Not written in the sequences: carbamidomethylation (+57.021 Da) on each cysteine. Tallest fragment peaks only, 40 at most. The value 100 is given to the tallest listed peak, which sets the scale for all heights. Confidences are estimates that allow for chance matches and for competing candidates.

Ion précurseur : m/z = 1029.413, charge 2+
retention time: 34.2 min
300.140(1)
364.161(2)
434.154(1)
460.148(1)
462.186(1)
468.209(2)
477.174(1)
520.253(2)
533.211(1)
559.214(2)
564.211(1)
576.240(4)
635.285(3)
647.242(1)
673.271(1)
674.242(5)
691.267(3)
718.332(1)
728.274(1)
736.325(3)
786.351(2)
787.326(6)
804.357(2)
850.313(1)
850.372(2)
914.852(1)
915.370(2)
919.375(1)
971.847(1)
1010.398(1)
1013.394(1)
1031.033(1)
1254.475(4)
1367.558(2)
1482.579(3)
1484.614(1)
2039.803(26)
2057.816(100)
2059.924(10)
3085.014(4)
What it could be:
#1 QTSCVDIDECNTDGVCGK 99%
Modified residues: only the fixed ones
Chemical formula: C78H128N24O35S3
Monoisotopic mass: 2056.8136 Da
Explained intensity: 72%
Cleavages seen: 12 of 17
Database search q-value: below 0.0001
Observed mass: 2056.811 Da
Order taken from the database: Q1-T2, S3-C4, G14-V15, C16-K18
Ion assignments:
364.161,y3
460.148,b4-17
477.174,b4
520.253,y5
559.214,b5-17
576.240,b5
635.285,y6
673.271,b6-18
674.242,b6-17
691.267,b6
736.325,y7
786.351,b7-18
787.326,b7-17
804.357,b7
850.372,y8
914.852,y16^2+
919.375,b8
1010.398,y9
1254.475,y11
1367.558,y12
1482.579,y13
2057.816,prec

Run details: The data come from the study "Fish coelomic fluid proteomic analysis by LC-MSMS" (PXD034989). The enzyme used for digestion was trypsin. For these measurements the instrument was timsTOF Pro.